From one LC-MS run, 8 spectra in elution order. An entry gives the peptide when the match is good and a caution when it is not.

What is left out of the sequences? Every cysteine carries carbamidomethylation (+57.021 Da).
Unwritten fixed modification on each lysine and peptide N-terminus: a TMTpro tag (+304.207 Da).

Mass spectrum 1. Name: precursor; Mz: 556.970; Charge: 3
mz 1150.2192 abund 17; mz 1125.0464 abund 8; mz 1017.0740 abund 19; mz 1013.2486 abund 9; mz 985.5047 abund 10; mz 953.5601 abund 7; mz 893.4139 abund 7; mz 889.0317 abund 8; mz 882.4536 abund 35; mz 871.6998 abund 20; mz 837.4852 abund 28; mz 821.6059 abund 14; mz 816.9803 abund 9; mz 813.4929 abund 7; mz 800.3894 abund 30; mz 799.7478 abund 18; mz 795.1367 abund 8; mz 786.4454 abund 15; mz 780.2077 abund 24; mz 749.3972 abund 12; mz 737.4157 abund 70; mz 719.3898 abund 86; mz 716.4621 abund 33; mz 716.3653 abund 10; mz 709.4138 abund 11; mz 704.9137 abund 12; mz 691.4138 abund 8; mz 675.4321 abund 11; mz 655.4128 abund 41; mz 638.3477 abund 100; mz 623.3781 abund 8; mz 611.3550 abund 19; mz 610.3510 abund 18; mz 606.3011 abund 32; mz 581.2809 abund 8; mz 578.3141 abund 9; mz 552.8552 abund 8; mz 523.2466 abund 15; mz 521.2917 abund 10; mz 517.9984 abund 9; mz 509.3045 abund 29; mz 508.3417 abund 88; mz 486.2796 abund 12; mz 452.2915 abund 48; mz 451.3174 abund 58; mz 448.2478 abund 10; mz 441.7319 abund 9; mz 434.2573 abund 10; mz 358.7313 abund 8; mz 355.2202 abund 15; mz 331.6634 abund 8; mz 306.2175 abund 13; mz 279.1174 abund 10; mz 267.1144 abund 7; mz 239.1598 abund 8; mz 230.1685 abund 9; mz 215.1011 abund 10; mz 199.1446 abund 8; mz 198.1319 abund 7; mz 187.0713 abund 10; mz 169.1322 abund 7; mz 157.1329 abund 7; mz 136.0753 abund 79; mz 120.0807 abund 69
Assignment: DGELYMFGK as its M+1 isotope (confidence 99%)
Chemical formula: C64[13C]14H120N12[15N]4O21S
Calculated mass: 1666.8886 Da
Neutral mass: 1667.888 Da (M+1 peak)
Fragment annotation: 508.34 -> y(2); 719.39 -> b(4); 136.08 -> Y immonium; 120.08 -> F immonium; 451.32 -> y(1); 655.41 -> y(3); 882.45 -> b(5); 606.30 -> b(3); 786.45 -> y(4); 578.31 -> a(3)

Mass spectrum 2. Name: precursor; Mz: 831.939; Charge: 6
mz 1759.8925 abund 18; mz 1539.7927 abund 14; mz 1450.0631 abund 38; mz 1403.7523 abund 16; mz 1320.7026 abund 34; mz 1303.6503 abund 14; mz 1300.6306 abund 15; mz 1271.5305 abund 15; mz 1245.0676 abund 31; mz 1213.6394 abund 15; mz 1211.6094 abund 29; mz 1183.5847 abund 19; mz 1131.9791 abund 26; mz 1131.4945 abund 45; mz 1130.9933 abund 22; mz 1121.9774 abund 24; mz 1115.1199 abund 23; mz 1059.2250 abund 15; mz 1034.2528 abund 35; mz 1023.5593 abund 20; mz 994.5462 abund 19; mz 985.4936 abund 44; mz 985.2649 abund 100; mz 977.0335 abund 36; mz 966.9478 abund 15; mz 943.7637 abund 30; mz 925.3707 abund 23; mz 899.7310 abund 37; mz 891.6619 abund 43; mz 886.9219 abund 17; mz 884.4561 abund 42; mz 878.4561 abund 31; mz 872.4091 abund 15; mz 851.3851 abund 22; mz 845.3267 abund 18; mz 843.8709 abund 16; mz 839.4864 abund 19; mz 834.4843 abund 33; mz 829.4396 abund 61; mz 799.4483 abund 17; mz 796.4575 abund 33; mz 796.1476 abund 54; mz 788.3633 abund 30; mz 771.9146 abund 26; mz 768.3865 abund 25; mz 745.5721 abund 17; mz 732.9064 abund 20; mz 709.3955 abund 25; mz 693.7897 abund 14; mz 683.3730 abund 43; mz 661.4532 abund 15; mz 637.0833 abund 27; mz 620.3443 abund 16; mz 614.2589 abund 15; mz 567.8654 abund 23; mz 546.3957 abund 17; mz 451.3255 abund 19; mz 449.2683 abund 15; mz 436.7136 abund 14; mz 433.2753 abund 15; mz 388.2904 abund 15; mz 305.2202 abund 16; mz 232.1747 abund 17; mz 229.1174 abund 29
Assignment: GSYMEVEDN[Deamidated]RSQVETDDLILKPGVVHVIDVDRGEEK as its M+2 isotope (confidence 30%); or GSYMEVEDNRSQ[Deamidated]VETDDLILKPGVVHVIDVDRGEEK as its M+2 isotope (confidence 5%)
Neutral mass: 4985.590 Da (M+2 peak)
Fragment annotation under the best match: 1131.49 -> b(17) 2+ M+1; 977.03 -> y(15) 2+; 709.40 -> y(3); 1121.98 -> b(17)-H2O 2+; 1130.99 -> b(17) 2+; 851.39 -> b(12) 2+; 451.33 -> y(1); 872.41 -> b(5); 1300.63 -> b(20) 2+; 449.27 -> b(2)

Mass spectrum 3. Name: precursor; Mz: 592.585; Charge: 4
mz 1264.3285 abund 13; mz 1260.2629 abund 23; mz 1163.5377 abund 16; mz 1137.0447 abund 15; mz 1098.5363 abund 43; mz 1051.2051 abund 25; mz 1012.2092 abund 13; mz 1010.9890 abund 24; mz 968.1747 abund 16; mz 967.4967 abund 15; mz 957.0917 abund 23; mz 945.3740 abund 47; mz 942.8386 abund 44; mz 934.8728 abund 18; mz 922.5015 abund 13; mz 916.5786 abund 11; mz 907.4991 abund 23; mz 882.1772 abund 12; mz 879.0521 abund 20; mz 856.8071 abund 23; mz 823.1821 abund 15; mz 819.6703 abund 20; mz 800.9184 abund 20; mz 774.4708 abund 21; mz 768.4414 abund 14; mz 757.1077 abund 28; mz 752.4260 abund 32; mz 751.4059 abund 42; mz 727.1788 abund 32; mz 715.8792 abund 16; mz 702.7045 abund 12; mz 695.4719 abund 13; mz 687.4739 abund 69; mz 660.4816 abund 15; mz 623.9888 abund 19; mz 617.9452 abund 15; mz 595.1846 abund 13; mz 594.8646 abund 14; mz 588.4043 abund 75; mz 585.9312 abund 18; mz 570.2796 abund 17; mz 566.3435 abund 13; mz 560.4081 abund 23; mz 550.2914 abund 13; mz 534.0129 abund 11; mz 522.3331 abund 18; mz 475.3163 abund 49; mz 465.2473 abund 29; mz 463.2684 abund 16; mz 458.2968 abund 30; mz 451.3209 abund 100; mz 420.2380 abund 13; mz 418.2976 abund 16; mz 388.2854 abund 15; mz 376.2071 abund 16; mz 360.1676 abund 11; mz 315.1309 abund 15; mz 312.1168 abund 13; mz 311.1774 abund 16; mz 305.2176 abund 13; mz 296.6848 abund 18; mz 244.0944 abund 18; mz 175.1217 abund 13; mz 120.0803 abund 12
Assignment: LGLVLDQ[Deamidated]AEAEGVCRK (confidence 35%)
Neutral mass: 2366.311 Da
Fragment annotation: 451.32 -> y(1); 588.40 -> b(3); 687.47 -> b(4); 475.32 -> b(2); 560.41 -> a(3); 418.30 -> b(1)

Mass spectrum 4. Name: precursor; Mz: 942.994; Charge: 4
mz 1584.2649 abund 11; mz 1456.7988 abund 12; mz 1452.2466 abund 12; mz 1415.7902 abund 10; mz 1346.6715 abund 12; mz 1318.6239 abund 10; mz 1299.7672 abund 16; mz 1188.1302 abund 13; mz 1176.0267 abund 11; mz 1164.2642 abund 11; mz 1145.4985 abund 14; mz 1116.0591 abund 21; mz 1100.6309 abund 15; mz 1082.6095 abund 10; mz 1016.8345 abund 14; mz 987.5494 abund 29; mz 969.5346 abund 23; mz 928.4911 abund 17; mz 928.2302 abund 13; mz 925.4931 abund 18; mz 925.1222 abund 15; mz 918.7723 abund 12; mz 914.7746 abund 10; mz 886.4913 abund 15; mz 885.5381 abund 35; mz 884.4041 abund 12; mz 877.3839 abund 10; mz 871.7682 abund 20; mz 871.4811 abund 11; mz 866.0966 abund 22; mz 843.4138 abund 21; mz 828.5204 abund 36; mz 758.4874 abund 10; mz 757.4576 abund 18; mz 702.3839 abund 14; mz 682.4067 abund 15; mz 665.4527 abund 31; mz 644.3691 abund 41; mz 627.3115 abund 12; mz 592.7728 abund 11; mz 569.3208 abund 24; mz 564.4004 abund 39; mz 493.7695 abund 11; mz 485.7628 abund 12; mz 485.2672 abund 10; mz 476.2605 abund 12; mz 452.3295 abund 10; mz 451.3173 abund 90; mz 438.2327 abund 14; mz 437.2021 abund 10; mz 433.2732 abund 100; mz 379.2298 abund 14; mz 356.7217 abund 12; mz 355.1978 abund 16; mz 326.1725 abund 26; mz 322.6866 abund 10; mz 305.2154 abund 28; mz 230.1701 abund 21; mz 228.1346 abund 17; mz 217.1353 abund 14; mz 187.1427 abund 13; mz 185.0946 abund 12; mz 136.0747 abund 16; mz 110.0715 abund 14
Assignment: QPNLETINLEWDHPEHPN[Deamidated]GIMIGYTLK (confidence 85%)
Chemical formula: C158[13C]14H264N38[15N]4O50S
Calculated mass: 3767.9478 Da
Neutral mass: 3767.947 Da
Fragment annotation: 433.27 -> b(1); 451.32 -> y(1); 644.37 -> b(3); 564.40 -> y(2); 828.52 -> y(4); 885.54 -> y(5); 665.45 -> y(3); 987.55 -> b(6); 305.22 -> tag ion; 969.53 -> b(6)-H2O; 757.46 -> b(4); 228.13 -> int(NL); 1299.77 -> y(9); 136.07 -> Y immonium; 1100.63 -> b(7); 886.49 -> b(5); 110.07 -> H immonium; 1456.80 -> b(10); 1082.61 -> b(7)-H2O

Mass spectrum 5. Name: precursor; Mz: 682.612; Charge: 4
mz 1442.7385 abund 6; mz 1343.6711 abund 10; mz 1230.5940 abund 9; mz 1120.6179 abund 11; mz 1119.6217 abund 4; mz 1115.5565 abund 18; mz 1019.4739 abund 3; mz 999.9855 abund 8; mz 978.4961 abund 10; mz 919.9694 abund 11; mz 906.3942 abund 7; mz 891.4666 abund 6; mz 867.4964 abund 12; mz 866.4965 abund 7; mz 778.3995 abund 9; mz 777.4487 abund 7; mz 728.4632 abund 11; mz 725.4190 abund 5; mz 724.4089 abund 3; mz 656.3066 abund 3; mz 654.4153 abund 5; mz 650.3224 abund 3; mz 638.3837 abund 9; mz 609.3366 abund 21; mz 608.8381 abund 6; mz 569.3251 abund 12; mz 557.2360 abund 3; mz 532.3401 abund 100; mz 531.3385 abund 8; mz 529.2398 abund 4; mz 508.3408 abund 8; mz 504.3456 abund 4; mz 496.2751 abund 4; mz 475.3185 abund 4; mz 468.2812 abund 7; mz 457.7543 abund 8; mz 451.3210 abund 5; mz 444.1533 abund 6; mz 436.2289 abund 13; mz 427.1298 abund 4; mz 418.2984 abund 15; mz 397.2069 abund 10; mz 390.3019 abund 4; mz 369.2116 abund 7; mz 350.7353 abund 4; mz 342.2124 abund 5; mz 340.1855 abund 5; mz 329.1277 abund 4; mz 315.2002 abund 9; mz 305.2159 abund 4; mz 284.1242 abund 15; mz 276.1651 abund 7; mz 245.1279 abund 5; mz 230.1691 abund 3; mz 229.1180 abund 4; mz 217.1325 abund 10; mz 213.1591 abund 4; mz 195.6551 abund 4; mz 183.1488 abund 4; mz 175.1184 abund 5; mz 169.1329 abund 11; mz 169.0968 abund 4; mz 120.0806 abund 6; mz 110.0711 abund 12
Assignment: INPVCPADLVIDHSIQVDFNR as its M+1 isotope (confidence 99%)
Chemical formula: C114[13C]7H193N31[15N]2O36S
Calculated mass: 2725.4182 Da
Neutral mass: 2726.419 Da (M+1 peak)
Fragment annotation: 532.34 -> b(2); 1115.56 -> y(9); 284.12 -> int(PAD); 418.30 -> b(1); 436.23 -> y(3); 110.07 -> H immonium; 728.46 -> b(4); 919.97 -> y(16) 2+; 978.50 -> y(8); 1343.67 -> y(11); 397.21 -> int(PADL); 1230.59 -> y(10); 999.99 -> y(17) 2+; 891.47 -> y(7); 120.08 -> F immonium; 1442.74 -> y(12); 444.15 -> int(CPAD); 175.12 -> y(1); 305.22 -> tag ion; 229.12 -> int(DL); 329.13 -> int(CPA); 213.16 -> int(LV); 504.35 -> a(2); 390.30 -> a(1); 169.10 -> int(PA); 496.28 -> int(PADLV); 650.32 -> y(5)

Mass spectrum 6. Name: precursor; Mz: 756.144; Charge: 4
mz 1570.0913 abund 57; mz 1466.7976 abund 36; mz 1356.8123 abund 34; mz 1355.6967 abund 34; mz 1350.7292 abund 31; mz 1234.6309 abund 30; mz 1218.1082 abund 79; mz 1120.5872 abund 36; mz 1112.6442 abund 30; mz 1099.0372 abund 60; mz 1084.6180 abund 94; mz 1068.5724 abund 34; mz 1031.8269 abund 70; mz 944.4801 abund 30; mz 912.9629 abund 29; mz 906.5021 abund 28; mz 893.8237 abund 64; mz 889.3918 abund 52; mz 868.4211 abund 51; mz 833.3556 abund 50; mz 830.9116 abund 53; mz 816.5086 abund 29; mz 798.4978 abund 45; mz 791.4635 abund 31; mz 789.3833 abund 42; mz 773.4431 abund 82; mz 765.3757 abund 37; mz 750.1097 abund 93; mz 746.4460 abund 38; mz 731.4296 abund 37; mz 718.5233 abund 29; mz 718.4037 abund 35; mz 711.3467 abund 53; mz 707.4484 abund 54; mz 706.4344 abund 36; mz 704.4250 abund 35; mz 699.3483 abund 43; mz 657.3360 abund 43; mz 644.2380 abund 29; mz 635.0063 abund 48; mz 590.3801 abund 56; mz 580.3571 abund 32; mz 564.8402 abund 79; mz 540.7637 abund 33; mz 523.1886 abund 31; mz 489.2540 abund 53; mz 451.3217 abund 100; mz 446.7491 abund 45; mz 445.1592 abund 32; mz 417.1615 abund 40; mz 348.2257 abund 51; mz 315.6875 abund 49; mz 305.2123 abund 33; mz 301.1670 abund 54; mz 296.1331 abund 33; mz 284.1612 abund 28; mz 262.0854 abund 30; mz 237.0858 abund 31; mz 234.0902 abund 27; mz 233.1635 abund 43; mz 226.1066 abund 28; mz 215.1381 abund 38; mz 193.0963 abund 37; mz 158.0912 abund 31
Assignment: VSVLCQENYLIQEGEEITCK as its M+1 isotope (confidence 50%)
Neutral mass: 3020.547 Da (M+1 peak)
Fragment annotation: 451.32 -> y(1); 590.38 -> b(3); 699.35 -> y(9) 2+; 1120.59 -> b(7); 305.21 -> tag ion; 1234.63 -> b(8)

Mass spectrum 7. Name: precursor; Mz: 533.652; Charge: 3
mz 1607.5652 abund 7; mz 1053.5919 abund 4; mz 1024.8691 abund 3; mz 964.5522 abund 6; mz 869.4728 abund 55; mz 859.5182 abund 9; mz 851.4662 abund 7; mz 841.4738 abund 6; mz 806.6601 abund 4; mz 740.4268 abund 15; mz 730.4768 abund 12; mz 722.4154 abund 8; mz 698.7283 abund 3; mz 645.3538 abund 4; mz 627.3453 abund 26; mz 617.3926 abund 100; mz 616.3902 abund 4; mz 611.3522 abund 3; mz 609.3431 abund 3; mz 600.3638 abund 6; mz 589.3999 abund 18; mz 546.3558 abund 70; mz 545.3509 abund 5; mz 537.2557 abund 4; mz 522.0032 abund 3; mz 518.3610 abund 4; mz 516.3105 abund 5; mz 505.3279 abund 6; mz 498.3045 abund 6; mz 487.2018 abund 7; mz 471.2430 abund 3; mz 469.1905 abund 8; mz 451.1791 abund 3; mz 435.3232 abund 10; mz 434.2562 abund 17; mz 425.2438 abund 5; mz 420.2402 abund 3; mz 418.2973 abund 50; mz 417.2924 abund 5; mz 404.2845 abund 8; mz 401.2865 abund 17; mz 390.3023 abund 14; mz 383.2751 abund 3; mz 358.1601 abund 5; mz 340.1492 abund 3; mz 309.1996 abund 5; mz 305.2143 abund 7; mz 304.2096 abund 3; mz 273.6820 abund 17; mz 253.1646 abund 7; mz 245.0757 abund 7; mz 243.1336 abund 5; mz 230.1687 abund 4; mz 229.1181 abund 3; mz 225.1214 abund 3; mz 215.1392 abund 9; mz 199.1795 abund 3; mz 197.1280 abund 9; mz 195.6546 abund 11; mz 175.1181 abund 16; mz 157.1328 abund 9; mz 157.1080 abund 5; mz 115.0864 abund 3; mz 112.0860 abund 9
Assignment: not identified
Neutral mass: 1597.934 Da

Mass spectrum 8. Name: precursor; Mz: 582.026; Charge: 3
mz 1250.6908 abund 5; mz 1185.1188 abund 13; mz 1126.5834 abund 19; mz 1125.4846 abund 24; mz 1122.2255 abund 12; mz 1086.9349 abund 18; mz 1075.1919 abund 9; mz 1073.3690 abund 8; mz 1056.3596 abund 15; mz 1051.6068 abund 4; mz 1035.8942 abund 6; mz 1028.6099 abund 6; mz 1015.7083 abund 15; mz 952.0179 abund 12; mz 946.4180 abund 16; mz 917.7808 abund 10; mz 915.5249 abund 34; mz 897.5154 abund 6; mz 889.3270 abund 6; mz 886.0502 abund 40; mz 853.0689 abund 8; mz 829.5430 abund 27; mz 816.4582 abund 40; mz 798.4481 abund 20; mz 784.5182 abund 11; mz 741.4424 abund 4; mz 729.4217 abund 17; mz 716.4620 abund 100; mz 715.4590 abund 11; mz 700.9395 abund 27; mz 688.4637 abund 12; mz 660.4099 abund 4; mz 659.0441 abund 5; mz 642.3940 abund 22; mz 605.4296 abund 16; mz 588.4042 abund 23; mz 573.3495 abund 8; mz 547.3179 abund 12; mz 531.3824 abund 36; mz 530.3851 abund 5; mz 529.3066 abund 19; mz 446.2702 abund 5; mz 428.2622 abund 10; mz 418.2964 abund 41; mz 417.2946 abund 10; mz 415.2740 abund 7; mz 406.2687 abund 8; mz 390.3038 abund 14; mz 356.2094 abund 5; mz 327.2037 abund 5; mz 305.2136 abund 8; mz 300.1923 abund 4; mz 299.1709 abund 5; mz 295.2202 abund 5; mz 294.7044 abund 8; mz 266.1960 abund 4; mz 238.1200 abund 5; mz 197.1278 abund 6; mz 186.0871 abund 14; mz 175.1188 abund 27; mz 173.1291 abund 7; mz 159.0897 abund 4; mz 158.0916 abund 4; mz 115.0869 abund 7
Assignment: unidentified
Neutral mass: 1743.056 Da

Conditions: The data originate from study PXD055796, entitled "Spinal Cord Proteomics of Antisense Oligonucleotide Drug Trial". The sample derives from Homo sapiens. Urea lysis, LysC/trypsin digestion, HLB desalting, TMT labelling with a pooled internal standard per batch, high-pH reversed-phase offline fractionation, nano C18 180-min gradient, data-dependent HCD MS/MS on Orbitrap Astral. Protein digestion was performed with trypsin. Setup: Orbitrap Astral, HCD.